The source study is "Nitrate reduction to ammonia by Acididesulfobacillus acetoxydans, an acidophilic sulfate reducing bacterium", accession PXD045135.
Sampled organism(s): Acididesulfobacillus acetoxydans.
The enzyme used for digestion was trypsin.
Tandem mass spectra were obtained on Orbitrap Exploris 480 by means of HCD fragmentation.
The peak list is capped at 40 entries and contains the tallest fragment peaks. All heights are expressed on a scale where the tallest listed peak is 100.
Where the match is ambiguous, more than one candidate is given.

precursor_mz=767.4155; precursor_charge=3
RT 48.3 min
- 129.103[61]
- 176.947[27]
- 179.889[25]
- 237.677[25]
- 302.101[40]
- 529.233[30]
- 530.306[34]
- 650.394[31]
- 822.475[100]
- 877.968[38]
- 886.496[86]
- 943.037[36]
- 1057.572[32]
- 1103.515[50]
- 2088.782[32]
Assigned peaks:
| m/z | ion |
|---|---|
| 530.31 | y4 |
| 822.48 | y14 2+ |
| 886.50 | y15 2+ |
| 943.04 | y16 2+ |
| 1057.57 | y18 2+ |
| 302.10 | b3 |
| 529.23 | b5 |
| 877.97 | y15-NH3 2+ |
Proposed peptide: DADNLQGVLERFALLDLQNR, probability 0.90
Molecular formula: C99H162N30O33; Precursor mass error: +14.2 ppm; Matched intensity: 61%; Protein: ABC transporter (DEACI_0714, A0A8S0Y1X5); Measured neutral mass: 2299.225 Da